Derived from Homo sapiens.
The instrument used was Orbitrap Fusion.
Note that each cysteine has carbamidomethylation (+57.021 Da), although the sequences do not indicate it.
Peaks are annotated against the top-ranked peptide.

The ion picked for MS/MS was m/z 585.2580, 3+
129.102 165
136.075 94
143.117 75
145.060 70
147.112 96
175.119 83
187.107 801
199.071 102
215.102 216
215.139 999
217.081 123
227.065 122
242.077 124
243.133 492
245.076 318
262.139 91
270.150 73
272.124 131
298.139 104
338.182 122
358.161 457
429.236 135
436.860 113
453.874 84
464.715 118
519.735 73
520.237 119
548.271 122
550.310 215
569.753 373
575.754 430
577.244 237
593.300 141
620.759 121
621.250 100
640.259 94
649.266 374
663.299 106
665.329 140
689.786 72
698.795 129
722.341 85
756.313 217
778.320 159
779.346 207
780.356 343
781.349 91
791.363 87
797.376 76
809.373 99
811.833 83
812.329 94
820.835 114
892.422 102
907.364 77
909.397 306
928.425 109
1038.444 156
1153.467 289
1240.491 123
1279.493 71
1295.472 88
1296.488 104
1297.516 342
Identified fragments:
270.150 y2
550.310 y5
665.329 y6
780.356 y7
909.397 y8
1038.444 y9
519.735 y9(2+)
1153.467 y10
577.244 y10(2+)
1240.491 y11
620.759 y11(2+)
1297.516 y12
649.266 y12(2+)
698.795 y13(2+)
756.313 y14(2+)
820.835 y15(2+)
243.133 b2
358.161 b3
1279.493 y12-H2O
640.259 y12-H2O(2+)
689.786 y13-H2O(2+)
811.833 y15-H2O(2+)
812.329 y15-NH3(2+)
215.139 a2
145.060 internal-GS
187.107 internal-DV-CO
215.102 internal-DV
217.081 internal-ED-CO
227.065 internal-ED-H2O
245.076 internal-ED
272.124 internal-DVG
621.250 y11(2+) M+1
781.349 y7 M+1
Peptide: IEDVGSDEEDDSGK(+8.01)DK(+8.01) (high, 99%)
PTMs: a heavy SILAC label on K14 and a heavy SILAC label on K16 | Theoretical neutral mass: 1752.7508 Da | Mass error: +0.8 ppm | Share of listed intensity explained: 66% | Bond coverage: 12 of 15 | Neutral mass: 1752.752 Da | Stretches of unproven order: S12-K14, D15-K16